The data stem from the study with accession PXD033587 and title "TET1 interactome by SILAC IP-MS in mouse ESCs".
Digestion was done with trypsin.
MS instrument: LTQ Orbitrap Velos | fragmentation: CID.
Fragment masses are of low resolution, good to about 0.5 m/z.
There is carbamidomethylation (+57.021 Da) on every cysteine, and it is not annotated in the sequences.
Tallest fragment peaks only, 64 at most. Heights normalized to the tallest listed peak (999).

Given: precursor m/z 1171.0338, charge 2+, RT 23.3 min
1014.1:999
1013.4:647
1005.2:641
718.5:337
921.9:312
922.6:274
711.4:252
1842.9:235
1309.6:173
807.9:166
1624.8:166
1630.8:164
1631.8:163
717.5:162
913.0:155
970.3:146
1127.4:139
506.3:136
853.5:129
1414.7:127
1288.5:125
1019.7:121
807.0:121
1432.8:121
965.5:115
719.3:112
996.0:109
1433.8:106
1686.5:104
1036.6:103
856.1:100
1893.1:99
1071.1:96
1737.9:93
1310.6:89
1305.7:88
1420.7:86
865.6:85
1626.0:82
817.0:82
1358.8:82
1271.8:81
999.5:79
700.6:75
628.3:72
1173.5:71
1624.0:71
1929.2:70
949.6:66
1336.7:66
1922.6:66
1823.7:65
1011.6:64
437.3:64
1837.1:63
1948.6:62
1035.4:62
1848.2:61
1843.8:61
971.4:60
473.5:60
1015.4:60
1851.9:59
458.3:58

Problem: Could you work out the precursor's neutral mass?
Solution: It is 2340.053 Da, since (m/z − 1.00728) × 2 gives that value.

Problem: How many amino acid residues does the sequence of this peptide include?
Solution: Number of residues: 22.

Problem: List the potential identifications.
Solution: LSDPSPNPTGSDHNGFPDSSFR(+10) (confidence 0.99)

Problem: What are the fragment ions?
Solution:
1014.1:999 [?]
1013.4:647 [y(19)²⁺]
1005.2:641 [?]
718.5:337 [y(6)]
921.9:312 [?]
922.6:274 [y(8)]
711.4:252 [b(7)]
1842.9:235 [?]
1309.6:173 [?]
807.9:166 [?]
1624.8:166 [?]
1630.8:164 [y(15)]
1631.8:163 [y(15) 13C]
717.5:162 [?]
913.0:155 [?]
970.3:146 [?]
1127.4:139 [?]
506.3:136 [y(4)]
853.5:129 [?]
1414.7:127 [y(13)-H2O]
1288.5:125 [y(11)]
1019.7:121 [?]
807.0:121 [y(15)-H2O²⁺]
1432.8:121 [y(13)]
965.5:115 [?]
719.3:112 [y(6) 13C]
996.0:109 [?]
1433.8:106 [y(13) 13C]
1686.5:104 [?]
1036.6:103 [y(9)]
856.1:100 [?]
1893.1:99 [?]
1071.1:96 [y(20)²⁺]
1737.9:93 [?]
1310.6:89 [?]
1305.7:88 [b(13)]
1420.7:86 [?]
865.6:85 [y(7)]
1626.0:82 [?]
817.0:82 [?]
1358.8:82 [y(12)-NH3]
1271.8:81 [y(11)-NH3]
999.5:79 [?]
700.6:75 [?]
628.3:72 [?]
1173.5:71 [y(10)]
1624.0:71 [b(16)]
1929.2:70 [?]
949.6:66 [b(10)-NH3]
1336.7:66 [?]
1922.6:66 [?]
1823.7:65 [?]
1011.6:64 [?]
437.3:64 [?]
1837.1:63 [?]
1948.6:62 [?]
1035.4:62 [b(11)-H2O]
1848.2:61 [?]
1843.8:61 [?]
971.4:60 [?]
473.5:60 [?]
1015.4:60 [?]
1851.9:59 [?]
458.3:58 [?]

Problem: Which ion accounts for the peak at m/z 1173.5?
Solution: m/z 1173.5 = y(10); the last 10 residues (HNGFPDSSFR), charge 1+.

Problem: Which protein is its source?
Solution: Methylcytosine dioxygenase TET1 (Tet1, Q3URK3), residues 269 to 290.

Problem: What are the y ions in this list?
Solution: y4, y6, y7, y8, y9, y10, y11, y13, y15, y19 and y20.

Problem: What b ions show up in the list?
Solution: b7, b13 and b16.